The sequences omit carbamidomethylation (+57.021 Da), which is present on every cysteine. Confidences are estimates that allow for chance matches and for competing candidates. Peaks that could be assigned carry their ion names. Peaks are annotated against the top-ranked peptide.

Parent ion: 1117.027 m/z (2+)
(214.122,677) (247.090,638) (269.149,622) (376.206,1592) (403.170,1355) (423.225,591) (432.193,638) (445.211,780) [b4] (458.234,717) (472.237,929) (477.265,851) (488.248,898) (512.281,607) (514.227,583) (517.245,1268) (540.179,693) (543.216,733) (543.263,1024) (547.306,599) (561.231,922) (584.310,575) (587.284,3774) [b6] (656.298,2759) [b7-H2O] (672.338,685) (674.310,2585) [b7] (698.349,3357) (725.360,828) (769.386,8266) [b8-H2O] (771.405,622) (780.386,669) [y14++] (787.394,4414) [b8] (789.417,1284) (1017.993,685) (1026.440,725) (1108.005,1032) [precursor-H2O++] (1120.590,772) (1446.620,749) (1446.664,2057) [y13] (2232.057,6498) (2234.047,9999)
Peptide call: AMLEAASLPQDMDDAGLLM[Oxidation]PK
Reliability: very weak, 35%
Alternative assignments: AMLEAASLPQDM[Oxidation]DDAGLLMPK, very weak, 25%

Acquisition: This sample is of Akkermansia muciniphila ATCC BAA-835 origin. Recorded for this sample: strain: ATCC BAA-835; treatment: monoculture; medium: BHI base medium; material: cell pellet; time: 24 h. The digestion used trypsin. The data come from timsTOF Pro.